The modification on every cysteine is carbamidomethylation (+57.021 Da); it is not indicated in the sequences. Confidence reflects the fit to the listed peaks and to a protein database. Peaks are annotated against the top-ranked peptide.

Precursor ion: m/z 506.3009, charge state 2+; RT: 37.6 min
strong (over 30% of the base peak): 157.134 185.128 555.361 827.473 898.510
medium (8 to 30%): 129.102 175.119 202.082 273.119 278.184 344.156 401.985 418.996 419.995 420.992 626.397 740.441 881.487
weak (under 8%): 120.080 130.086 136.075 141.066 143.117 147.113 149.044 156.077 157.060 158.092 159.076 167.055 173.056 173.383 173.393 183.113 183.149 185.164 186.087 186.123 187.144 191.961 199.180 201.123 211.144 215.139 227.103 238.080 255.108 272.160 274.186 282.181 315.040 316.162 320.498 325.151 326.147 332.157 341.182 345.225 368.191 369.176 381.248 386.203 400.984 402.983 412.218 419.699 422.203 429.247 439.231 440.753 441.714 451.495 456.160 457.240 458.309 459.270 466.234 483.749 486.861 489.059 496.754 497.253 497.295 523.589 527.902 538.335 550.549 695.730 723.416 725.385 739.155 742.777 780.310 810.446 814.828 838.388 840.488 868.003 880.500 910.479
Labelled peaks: 555.361 y_5+, 827.473 y_8+, 157.134 a_2+, 898.510 y_9+, 185.128 b_2+, 740.441 y_7+, 626.397 y_6+, 175.119 y_1+, 278.184 y_5++, 273.119 int(ASN), 344.156 int(ASNA), 202.082 int(SN), 881.487 y_9-NH3+, 345.225 y_3+, 458.309 y_4+, 457.240 b_5+, 272.160 b_3+, 369.176 b_4-NH3+, 282.181 int(API), 810.446 y_8-NH3+, 386.203 b_4+, 159.076 int(AS), 440.753 y_9-H2O++, 255.108 int(ASN-H2O), 880.500 y_9-H2O+, 439.231 b_5-H2O+, 211.144 int(PI), 183.149 int(PI-CO), 497.295 parent-H2O++, 186.087 int(NA), 381.248 int(PIAV), 274.186 y_2+, 158.092 y_1-NH3+, 368.191 b_4-H2O+, 429.247 a_5+, 723.416 y_7-NH3+, 538.335 y_5-NH3+, 141.066 int(AS-H2O)
Candidates, best first:
1. IASNAPIAVR	firm
Formula: C44H78N14O13; Share of listed intensity explained: 69%; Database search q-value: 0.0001; Neutral mass: 1010.587 Da

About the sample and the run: Sample conditions: organism: human gut microbiota; material: fecal microbes (stool). Proteins were subjected to digestion with trypsin. The mass spectrometer used was Orbitrap Fusion, with HCD as the fragmentation method.